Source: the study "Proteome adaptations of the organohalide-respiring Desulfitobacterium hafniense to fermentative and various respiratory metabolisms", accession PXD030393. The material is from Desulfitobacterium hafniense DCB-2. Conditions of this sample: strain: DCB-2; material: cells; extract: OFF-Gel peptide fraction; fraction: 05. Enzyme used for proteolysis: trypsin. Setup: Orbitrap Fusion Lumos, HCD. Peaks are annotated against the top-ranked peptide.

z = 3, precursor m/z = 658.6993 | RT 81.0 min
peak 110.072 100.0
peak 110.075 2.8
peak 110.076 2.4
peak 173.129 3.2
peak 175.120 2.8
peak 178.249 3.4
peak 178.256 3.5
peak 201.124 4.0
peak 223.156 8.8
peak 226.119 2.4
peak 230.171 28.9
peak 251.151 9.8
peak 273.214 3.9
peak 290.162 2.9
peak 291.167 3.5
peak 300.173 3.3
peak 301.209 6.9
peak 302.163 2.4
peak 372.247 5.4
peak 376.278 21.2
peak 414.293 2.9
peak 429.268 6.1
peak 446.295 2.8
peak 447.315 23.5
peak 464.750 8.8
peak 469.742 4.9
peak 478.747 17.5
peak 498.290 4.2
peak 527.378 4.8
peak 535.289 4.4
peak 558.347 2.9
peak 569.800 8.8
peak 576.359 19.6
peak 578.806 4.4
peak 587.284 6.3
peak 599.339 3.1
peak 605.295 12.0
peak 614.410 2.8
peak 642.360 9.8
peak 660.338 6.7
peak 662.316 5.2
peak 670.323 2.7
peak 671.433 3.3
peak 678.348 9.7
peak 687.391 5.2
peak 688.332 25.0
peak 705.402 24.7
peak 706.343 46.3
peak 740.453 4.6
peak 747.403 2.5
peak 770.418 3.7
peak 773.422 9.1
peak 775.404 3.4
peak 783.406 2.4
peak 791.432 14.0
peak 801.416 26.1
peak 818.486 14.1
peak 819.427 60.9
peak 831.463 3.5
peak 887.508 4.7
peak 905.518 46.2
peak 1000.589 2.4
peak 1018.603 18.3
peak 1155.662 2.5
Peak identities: none made
Peptide matches: not identified